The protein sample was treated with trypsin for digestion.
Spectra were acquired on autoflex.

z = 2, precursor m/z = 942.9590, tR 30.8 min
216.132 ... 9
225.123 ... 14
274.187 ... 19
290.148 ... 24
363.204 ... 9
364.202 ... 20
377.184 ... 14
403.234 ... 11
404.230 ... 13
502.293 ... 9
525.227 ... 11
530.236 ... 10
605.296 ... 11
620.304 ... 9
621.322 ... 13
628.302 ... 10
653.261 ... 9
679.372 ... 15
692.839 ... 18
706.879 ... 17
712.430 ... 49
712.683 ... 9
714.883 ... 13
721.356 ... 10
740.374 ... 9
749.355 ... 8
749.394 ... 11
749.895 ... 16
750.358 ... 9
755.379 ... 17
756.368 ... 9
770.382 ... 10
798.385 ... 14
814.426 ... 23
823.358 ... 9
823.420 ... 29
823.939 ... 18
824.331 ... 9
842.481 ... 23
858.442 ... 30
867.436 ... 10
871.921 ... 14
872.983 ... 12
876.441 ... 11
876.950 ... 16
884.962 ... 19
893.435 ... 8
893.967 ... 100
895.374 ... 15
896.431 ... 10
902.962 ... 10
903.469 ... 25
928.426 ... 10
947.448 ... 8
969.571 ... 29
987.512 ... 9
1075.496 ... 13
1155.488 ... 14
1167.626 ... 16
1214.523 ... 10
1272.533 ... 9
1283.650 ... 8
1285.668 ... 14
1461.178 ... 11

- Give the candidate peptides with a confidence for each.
  AAFSKDES[Phospho]KEPIVEVR
How sure: firm, 99%

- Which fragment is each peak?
  274.187,y2
290.148,b3
363.204,internal FSK
377.184,b4
403.234,y3
502.293,y4
620.304,b6
712.430,y6
749.355,b7
749.394,y13-H3PO4++
749.895,y13-H3PO4++ M+1
798.385,y13++
858.442,y15-H3PO4++
871.921,y14++
893.967,p-H3PO4++
969.571,y8
1075.496,b10-H3PO4
1155.488,b10-H2O
1167.626,y10-H3PO4